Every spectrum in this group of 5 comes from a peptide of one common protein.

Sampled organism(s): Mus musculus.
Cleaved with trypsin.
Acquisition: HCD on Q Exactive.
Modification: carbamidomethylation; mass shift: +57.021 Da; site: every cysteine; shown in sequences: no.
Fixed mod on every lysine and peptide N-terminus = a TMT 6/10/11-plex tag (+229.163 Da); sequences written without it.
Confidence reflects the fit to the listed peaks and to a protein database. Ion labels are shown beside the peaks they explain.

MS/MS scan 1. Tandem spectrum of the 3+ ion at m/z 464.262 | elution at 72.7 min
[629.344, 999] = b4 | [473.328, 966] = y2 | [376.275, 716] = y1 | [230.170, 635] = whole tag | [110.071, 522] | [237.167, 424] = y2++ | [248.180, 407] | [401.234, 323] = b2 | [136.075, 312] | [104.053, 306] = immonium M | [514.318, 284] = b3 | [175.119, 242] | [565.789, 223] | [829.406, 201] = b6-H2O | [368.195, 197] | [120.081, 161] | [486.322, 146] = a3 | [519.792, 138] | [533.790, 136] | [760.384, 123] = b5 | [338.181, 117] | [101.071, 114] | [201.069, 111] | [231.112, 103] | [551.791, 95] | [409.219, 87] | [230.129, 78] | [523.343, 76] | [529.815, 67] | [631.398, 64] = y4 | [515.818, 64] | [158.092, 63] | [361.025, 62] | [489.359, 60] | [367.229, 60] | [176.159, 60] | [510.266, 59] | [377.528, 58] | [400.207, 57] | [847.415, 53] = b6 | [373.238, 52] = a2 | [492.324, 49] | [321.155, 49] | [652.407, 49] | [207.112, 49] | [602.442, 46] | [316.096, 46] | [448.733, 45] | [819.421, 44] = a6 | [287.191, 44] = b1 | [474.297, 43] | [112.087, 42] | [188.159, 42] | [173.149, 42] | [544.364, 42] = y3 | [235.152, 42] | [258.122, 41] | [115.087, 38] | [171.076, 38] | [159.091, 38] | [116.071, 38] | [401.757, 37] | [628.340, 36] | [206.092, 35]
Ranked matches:
  GNLDMSAPK (confidence 0.99)

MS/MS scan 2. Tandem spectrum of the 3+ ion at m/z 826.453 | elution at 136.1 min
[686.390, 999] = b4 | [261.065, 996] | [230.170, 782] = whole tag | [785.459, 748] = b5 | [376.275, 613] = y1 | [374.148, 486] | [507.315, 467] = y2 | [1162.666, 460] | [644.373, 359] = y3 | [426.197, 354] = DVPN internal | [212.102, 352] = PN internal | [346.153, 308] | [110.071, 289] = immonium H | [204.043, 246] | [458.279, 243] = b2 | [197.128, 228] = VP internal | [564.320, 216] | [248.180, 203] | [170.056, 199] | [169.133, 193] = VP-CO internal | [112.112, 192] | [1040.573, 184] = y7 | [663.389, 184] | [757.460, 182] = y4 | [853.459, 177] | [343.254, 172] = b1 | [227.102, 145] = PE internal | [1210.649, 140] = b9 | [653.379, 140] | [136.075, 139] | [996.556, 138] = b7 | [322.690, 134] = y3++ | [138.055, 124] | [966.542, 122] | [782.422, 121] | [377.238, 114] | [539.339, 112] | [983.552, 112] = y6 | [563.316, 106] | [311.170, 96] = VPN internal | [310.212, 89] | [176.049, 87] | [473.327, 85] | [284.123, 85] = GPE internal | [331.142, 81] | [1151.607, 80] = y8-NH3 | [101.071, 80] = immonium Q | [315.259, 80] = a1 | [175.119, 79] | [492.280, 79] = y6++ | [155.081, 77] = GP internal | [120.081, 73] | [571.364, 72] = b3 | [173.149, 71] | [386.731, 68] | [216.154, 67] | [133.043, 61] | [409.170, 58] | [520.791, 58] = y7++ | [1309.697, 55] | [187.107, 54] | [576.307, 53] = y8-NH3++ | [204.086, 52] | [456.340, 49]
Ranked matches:
  LDIDVPNVDVQGPELHMK (confidence 0.99)

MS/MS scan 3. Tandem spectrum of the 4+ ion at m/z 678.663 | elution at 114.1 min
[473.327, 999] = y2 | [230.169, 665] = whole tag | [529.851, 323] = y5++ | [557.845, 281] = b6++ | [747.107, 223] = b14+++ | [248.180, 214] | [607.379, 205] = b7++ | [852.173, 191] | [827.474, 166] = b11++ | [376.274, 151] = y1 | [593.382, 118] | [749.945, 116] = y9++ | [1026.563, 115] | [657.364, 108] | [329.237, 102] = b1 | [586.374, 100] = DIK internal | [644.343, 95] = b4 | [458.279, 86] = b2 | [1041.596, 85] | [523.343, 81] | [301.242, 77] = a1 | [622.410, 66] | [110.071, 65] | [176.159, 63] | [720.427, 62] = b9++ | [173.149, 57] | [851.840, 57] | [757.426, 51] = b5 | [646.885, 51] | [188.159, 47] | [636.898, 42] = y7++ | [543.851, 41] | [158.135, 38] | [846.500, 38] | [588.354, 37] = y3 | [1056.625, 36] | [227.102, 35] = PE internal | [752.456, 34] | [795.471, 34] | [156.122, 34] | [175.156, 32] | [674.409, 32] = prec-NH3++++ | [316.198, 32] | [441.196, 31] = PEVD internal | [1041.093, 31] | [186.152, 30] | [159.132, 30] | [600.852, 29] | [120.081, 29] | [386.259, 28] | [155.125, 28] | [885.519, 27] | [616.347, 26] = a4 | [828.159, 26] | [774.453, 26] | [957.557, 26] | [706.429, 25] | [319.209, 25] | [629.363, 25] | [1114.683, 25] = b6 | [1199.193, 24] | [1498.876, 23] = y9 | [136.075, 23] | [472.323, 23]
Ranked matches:
  VEGEIKVPEVDIKDPK (confidence 0.99)

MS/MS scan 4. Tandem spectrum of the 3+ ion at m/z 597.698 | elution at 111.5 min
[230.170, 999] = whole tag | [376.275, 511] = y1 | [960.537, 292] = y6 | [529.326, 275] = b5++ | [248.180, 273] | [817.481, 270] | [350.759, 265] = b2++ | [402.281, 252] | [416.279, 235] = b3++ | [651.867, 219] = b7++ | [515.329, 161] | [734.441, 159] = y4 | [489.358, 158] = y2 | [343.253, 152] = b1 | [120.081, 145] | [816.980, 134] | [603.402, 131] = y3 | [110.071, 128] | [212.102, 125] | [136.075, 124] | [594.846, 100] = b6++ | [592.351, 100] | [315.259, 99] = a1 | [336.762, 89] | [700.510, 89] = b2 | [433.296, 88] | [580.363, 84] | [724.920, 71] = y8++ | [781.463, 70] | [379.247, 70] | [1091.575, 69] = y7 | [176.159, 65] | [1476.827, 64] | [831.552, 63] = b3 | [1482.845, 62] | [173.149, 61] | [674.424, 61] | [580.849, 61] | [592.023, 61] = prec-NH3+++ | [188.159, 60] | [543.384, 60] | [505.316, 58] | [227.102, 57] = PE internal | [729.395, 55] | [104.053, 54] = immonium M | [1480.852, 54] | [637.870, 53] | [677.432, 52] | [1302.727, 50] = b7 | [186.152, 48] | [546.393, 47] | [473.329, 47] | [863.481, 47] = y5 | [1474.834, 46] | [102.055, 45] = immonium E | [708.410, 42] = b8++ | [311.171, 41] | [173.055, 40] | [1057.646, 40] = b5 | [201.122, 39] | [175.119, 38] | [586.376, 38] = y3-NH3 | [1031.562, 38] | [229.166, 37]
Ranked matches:
  LKMPEMNIK (confidence 0.99)

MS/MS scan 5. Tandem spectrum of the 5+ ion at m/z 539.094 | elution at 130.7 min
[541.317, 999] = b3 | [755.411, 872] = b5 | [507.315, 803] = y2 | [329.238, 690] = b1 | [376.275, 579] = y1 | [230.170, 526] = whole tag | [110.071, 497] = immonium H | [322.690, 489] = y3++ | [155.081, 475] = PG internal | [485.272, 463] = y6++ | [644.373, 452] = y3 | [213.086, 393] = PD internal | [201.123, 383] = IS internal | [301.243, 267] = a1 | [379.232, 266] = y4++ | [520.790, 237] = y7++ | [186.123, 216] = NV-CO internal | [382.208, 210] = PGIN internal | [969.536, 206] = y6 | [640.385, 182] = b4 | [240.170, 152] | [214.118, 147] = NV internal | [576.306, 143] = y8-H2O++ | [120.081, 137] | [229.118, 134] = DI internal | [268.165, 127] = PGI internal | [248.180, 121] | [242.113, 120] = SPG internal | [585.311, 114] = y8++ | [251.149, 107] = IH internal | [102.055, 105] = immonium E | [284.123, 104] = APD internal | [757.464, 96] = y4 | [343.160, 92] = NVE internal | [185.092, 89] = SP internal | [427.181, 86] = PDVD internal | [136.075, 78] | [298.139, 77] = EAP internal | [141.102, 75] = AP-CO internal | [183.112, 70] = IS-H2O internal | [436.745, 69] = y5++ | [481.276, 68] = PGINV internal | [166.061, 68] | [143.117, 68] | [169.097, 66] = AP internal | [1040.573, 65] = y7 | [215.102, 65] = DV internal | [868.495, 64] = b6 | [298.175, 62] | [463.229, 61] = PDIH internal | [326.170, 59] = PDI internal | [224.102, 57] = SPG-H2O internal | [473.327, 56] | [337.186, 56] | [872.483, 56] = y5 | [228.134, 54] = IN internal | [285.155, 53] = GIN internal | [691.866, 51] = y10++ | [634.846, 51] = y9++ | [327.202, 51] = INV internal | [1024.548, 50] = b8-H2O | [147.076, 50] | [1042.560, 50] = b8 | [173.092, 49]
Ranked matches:
  VPDVDISSPGINVEAPDIHMK (confidence 0.99)

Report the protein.
AHNAK nucleoprotein (Ahnak, E9Q616).